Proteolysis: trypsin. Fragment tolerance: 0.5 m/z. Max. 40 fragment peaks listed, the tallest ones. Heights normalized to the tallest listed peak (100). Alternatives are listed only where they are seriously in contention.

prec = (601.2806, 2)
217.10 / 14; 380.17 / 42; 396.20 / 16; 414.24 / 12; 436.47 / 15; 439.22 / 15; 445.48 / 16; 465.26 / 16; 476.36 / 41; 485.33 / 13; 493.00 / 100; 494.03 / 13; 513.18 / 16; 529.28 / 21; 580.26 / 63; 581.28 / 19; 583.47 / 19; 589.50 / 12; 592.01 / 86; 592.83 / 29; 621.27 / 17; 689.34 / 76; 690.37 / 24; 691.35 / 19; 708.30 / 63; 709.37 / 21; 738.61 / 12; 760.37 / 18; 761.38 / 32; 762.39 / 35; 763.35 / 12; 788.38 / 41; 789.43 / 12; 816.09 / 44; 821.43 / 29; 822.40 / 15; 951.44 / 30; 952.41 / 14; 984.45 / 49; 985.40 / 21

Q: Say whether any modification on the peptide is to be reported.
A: Yes. What should be reported: carbamidomethylation on C5.

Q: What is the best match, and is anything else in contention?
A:
1) YSYVC[+57.0215]PDVAK [very strong]

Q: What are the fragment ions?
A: 396.20 [b3-H2O] | 414.24 [b3 or y4-H2O] | 476.36 [y8(2+)] | 513.18 [b4] | 529.28 [y5] | 592.01 [p-H2O(2+)] | 689.34 [y6] | 690.37 [y6 M+1] | 788.38 [y7] | 789.43 [y7 M+1] | 951.44 [y8] | 952.41 [y8 M+1] | 984.45 [b8] | 985.40 [b8 M+1]

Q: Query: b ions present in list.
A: b4 and b8.

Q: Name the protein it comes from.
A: Actin-related protein 3 (CGI_10019489, K1QLZ1), residues 236 to 245; it is shared, with other genes numbering 2.